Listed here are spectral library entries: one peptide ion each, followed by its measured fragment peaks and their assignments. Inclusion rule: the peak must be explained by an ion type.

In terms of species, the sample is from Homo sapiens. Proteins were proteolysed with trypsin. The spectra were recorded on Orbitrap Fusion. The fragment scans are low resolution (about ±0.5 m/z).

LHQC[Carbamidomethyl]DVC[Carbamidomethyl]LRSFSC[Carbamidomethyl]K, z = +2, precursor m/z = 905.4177
147.12	80	y1
223.16	146	a2
251.16	999	b2
379.25	556	b3
784.17	80	y6
849.15	396	y13(2+)
896.51	379	p-H2O(2+)
1431.87	216	y11
1432.78	129	y11 13C
1559.83	85	y12
Estimated confidence: near certain

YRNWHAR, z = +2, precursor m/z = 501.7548
175.18	460	y1
303.28	402	b2-NH3
320.20	178	b2
365.26	999	y3-H2O
420.47	171	y6(2+)
434.25	230	b3
493.22	370	p-H2O(2+)
683.51	411	y5
Estimated confidence: very likely